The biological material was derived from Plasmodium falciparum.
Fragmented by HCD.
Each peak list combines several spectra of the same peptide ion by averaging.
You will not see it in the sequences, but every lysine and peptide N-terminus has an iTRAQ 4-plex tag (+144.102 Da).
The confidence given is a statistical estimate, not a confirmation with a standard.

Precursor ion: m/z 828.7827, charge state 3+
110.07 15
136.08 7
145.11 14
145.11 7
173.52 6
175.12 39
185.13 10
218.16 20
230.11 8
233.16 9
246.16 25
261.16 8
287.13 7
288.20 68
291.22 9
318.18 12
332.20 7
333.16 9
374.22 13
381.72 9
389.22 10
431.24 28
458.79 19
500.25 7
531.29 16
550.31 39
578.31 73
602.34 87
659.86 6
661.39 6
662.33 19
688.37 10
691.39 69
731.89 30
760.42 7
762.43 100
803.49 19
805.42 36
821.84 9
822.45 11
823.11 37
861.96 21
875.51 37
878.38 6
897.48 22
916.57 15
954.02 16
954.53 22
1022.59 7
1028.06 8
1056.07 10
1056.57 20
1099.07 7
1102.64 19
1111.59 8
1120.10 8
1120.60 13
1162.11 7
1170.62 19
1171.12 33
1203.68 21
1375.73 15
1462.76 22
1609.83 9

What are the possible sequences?
TQGFLALFSGDTGEIKNEIR
Posterior probability: 0.99

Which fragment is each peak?
- y1, 175.12
- y2, 288.20
- y4, 531.29
- y5, 803.49
- y6, 916.57
- y6^2, 458.79
- y8, 1102.64
- y9, 1203.68
- y9^2, 602.34
- y10^2, 659.86
- y11, 1375.73
- y11^2, 688.37
- y12, 1462.76
- y12^2, 731.89
- y13, 1609.83
- y13^2, 805.42
- y14^2, 861.96
- y15^2, 897.48
- y16^2, 954.02
- y18^2, 1056.07
- y19^2, 1120.10
- b1, 246.16
- b2, 374.22
- b3, 431.24
- b4, 578.31
- b5, 691.39
- b6, 762.43
- b7, 875.51
- b8, 1022.59
- b18^2, 1099.07
- y19-NH3^2, 1111.59
- a1, 218.16
- a4, 550.31
- parent-NH3^3, 823.11
- int(LA), 185.13
- int(FL-CO), 233.16
- int(FL), 261.16
- int(GFL), 318.18
- int(FLA), 332.20
- int(QGF), 333.16
- int(GFLA), 389.22
- cleaved tag, 145.11
- y16^2 13C, 954.53
- y18^2 13C, 1056.57
- y19^2 13C, 1120.60

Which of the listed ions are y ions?
y1, y2, y4, y5, y6, y8, y9, y10, y11, y12, y13, y14, y15, y16, y18 and y19.